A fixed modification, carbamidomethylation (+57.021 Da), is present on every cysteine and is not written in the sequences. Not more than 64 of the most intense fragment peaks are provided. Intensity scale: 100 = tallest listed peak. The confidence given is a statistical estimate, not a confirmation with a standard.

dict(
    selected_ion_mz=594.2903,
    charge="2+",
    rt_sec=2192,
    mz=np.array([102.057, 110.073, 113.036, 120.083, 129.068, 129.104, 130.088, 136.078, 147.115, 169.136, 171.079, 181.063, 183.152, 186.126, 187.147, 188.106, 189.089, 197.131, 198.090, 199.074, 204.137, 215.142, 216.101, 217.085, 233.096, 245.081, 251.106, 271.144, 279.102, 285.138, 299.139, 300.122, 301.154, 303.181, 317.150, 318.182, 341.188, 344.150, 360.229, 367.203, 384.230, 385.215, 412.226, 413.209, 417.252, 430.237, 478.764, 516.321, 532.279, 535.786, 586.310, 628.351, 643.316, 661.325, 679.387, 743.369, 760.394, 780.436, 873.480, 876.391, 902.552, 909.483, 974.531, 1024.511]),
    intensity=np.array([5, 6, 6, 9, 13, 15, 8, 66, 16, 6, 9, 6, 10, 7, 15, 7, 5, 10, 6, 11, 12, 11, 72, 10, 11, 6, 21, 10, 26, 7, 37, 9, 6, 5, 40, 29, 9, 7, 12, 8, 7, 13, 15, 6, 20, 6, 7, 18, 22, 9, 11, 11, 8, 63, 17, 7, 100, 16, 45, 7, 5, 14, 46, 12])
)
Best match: YDETYGVNVK
Reliability: 99%
Formula: C53H78N12O19
Calculated monoisotopic mass: 1186.5506 Da
Bond coverage: 7 of 9
Neutral mass: 1186.566 Da
Stretches of unproven order: G6-V7, N8-V9
What each peak is: 136.078 Y immonium, 279.102 b2, 251.106 a2, 516.321 y5, 679.387 y6, 780.436 y7, 147.115 y1, 129.104 y1-18, 909.483 y8, 360.229 y3, 1024.511 y9, 271.144 internal GVN, 130.088 y1-17, 102.057 E immonium

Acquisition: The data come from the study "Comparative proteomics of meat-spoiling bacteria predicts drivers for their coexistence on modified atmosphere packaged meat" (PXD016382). Sample conditions: material: bacterial cells; medium: meat simulation medium; time: exponential growth phase. Enzyme used for proteolysis: trypsin. Run on Q Exactive HF-X, fragmented with HCD.